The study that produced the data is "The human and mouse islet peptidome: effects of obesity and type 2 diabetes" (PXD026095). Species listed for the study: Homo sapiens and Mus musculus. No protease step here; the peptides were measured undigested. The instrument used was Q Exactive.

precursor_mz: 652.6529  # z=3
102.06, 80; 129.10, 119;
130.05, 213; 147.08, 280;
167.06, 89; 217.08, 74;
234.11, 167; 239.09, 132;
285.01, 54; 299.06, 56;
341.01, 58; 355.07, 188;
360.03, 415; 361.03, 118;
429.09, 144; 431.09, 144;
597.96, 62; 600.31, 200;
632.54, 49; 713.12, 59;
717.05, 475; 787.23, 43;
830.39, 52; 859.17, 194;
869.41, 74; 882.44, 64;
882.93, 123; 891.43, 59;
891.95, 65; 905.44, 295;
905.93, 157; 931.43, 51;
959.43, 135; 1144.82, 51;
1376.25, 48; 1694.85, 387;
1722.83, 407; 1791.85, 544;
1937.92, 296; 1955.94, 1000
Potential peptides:
1. RSLQDTEEKSRSFSASQ, probability 90%
Monoisotopic mass: 1954.9344 Da
Mass error: +1.2 ppm
Backbone bonds with an ion: 6 of 16
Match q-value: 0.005
Measured neutral mass: 1954.937 Da
Stretches of unproven order: R1-D5, T6-E7, S10-A15
Peak assignments: 102.06 -> immonium E; 130.05 -> y1-NH3; 147.08 -> y1; 217.08 -> y2-NH3; 234.11 -> y2; 600.31 -> b5; 830.39 -> b7; 869.41 -> y8; 891.43 -> y16-H2O++; 905.44 -> b16++; 959.43 -> b8; 1694.85 -> a15; 1722.83 -> b15; 1791.85 -> b16-H2O; 1955.94 -> p